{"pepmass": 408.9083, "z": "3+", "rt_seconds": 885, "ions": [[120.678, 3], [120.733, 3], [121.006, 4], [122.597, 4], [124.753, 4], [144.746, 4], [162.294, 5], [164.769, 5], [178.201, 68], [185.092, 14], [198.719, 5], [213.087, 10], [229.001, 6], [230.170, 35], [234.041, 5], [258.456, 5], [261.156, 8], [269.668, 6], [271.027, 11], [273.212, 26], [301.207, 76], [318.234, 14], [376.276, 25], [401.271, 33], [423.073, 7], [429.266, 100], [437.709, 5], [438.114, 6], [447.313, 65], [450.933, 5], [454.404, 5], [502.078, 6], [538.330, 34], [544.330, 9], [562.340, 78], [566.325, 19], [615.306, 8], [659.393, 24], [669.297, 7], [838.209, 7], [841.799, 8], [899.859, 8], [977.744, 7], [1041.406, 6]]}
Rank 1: [TMT6plex]-AQHPDAK[TMT6plex]
How sure: very high, 99%
Mods: a TMT 6/10/11-plex tag on the N-terminus and a TMT 6/10/11-plex tag on K7
Chemical formula: C48[13C]8H91N13[15N]2O15
Monoisotopic mass: 1223.7028 Da
Explained intensity: 69%
Bonds covered: 6 of 6
From protein: Xanthine dehydrogenase/oxidase (Xdh, Q00519)
Organism: Mus musculus
Assignments: b2 429.266, y3 562.340, b1 301.207, y2 447.313, tag ion 230.170, a3 538.330, a2 401.271, a1 273.212, y1 376.276, y4 659.393, b3 566.325, internal PD-CO 185.092, internal PD 213.087, y3-H2O 544.330

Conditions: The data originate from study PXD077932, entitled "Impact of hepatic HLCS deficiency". Origin (species): Mus musculus. Conditions of this sample: run type: fraction series; material: liver; genotype: Hlcs floxed; time: 24 h fasted; tmt mix: eGFP-injected control and iCre-injected Hlcs liver knockout; fraction: 17. Cleaved with trypsin. Spectra were acquired by HCD fragmentation; the instrument was Orbitrap Fusion Lumos.